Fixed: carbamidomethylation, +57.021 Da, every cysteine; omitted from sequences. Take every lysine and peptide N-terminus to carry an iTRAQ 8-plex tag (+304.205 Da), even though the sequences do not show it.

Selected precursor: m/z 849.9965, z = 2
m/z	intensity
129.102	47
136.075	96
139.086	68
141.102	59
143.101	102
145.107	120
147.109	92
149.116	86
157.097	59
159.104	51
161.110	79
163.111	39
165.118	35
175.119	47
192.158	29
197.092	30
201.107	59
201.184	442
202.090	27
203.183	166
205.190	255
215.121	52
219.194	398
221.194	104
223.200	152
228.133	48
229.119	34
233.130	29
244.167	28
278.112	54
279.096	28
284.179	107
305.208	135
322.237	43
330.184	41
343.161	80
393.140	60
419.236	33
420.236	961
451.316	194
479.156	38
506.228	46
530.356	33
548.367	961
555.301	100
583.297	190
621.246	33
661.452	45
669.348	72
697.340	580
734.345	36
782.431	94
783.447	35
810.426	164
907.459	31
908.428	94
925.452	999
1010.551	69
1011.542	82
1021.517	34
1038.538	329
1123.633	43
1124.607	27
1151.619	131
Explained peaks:
  136.075 Imm-Y
  228.133 internal NI
  229.119 internal ID
  278.112 internal YN
  343.161 internal NID
  420.236 b1
  451.316 y1
  530.356 y2-H2O
  548.367 y2
  555.301 a2
  583.297 b2
  661.452 y3
  669.348 a3
  697.340 b3
  782.431 a4
  810.426 b4
  908.428 b5-NH3
  925.452 b5
  1021.517 b6-NH3
  1038.538 b6
  1151.619 b7
Best match: DYNIDLIPK
Confidence: 0.99
PTMs: only the fixed ones; Chemical formula: C64[13C]14H127N17[15N]2O22; Calculated mass: 1697.9813 Da; Precursor error: -1.7 ppm; Explained intensity: 60%; Backbone bonds with an ion: 8 of 8; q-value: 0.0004; From protein: Rab GDP dissociation inhibitor (PTTT1_LOCUS21044, A0A8J9S678); Position in protein: 73-81; Organism: Phaeodactylum tricornutum

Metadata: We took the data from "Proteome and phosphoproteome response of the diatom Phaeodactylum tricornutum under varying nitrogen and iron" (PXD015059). The sample was taken from Phaeodactylum tricornutum. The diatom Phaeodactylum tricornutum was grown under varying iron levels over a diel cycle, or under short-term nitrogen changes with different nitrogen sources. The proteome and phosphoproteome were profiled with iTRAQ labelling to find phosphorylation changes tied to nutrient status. The enzyme used for digestion was trypsin. The peptides were measured on LTQ Orbitrap Velos.